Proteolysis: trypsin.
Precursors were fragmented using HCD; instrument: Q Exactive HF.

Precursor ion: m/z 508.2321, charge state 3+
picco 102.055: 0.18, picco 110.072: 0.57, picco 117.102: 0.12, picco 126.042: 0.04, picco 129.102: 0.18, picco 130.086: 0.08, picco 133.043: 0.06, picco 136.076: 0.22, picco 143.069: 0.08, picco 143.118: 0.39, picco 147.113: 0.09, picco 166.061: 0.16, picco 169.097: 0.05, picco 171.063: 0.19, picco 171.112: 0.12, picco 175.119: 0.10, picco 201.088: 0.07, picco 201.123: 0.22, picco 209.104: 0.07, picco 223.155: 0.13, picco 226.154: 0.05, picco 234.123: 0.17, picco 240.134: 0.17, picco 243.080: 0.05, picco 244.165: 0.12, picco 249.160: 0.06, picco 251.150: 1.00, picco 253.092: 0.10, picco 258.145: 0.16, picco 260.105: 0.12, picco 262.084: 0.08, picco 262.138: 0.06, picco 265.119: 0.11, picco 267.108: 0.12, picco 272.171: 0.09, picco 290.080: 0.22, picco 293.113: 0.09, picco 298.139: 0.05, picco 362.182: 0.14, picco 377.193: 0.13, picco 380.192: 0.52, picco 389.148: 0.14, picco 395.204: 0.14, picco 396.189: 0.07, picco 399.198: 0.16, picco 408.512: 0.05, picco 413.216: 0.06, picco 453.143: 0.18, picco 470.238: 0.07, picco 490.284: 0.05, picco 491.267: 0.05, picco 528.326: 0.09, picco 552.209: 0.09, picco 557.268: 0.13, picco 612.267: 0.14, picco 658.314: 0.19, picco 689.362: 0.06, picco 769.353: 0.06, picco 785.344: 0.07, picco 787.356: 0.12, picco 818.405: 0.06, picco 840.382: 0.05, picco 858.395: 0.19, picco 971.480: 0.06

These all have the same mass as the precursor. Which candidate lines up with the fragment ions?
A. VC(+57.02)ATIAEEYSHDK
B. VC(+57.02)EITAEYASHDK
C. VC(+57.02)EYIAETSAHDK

Choice C, VC(+57.02)EYIAETSAHDK.

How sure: high, 99%
Explained peaks: [(102.06, "E immonium"), (110.07, "H immonium"), (129.10, "y1-H2O+"), (130.09, "y1-NH3+"), (133.04, "C(cam) immonium"), (136.08, "Y immonium"), (147.11, "y1+"), (260.11, "b2+"), (262.14, "y2+"), (389.15, "b3+"), (399.20, "y3+"), (453.14, "int C(+57.02)EY"), (470.24, "y4+"), (552.21, "b4+"), (557.27, "y5+"), (658.31, "y6+"), (769.35, "y7-H2O+"), (787.36, "y7+"), (840.38, "y8-H2O+"), (858.40, "y8+"), (971.48, "y9+")]